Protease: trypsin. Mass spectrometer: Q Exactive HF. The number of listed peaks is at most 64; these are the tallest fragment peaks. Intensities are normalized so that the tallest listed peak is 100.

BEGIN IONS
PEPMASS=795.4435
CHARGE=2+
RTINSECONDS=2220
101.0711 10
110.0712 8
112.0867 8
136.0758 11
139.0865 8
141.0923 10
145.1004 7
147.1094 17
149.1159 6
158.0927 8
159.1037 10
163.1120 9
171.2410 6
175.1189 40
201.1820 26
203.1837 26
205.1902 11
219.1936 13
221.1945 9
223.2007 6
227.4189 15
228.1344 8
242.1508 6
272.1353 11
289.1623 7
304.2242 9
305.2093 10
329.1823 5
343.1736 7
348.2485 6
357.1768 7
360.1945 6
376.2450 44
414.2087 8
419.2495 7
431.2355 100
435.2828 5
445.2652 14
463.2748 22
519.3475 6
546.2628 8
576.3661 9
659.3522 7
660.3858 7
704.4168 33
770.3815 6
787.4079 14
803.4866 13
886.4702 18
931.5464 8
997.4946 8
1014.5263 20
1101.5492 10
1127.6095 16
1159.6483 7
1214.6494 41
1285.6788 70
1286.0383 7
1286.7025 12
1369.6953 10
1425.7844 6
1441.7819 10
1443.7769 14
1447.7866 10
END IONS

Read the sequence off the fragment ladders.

With m/z 795.4435 and charge 2+, the precursor has a neutral mass of 1588.872 Da.

y series, read from the C-terminus, starting from water plus a proton (19.018):
y1 175.1189: +156.1011 = R
y2 289.1623: +114.0434 = N
y3 360.1945: +71.0322 = A
y4 431.2355: +71.0410 = A
y5 546.2628: +115.0273 = D
y6 659.3522: +113.0894 = L/I
y7 787.4079: +128.0557 = Q
y8 886.4702: +99.0623 = V
y9 1014.5263: +128.0561 = Q
y10 1127.6095: +113.0832 = L/I
y11 1214.6494: +87.0399 = S
The last y ion falls 375.23 short of MH+, which corresponds to A with the terminal +304.21

Beginning at a proton (1.007), read the b ions from the N-terminus:
b1 376.2450: +375.2377 = A with the terminal +304.21
b2 463.2748: +87.0298 = S
b3 576.3661: +113.0913 = L/I
b4 704.4168: +128.0507 = Q
b5 803.4866: +99.0698 = V
b6 931.5464: +128.0598 = Q
b8 1159.6483: +228.1019 = a gap that fits D + L/I, or E + V, or M + P, or N + N (order open)

Match = (itraq8)-ASLQVQLDAANR, mass (calc.) = 1588.884 Da. Note that the steps do not separate L from I.

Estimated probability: 99%
Ion assignments: [(101.0711, "imm. Q"), (112.0867, "imm. R-NH3"), (158.0927, "y1-NH3"), (175.1189, "y1"), (228.1344, "int QV"), (242.1508, "int LQ"), (272.1353, "y2-NH3"), (289.1623, "y2"), (305.2093, "tag ion"), (329.1823, "int SLQ"), (343.1736, "y3-NH3"), (348.2485, "a1"), (357.1768, "int QLD"), (360.1945, "y3"), (376.2450, "b1"), (414.2087, "y4-NH3"), (431.2355, "y4"), (435.2828, "a2"), (445.2652, "b2-H2O"), (463.2748, "b2"), (546.2628, "y5"), (576.3661, "b3"), (659.3522, "y6"), (704.4168, "b4"), (770.3815, "y7-NH3"), (787.4079, "y7"), (803.4866, "b5"), (886.4702, "y8"), (931.5464, "b6"), (997.4946, "y9-NH3"), (1014.5263, "y9"), (1127.6095, "y10"), (1159.6483, "b8"), (1214.6494, "y11")]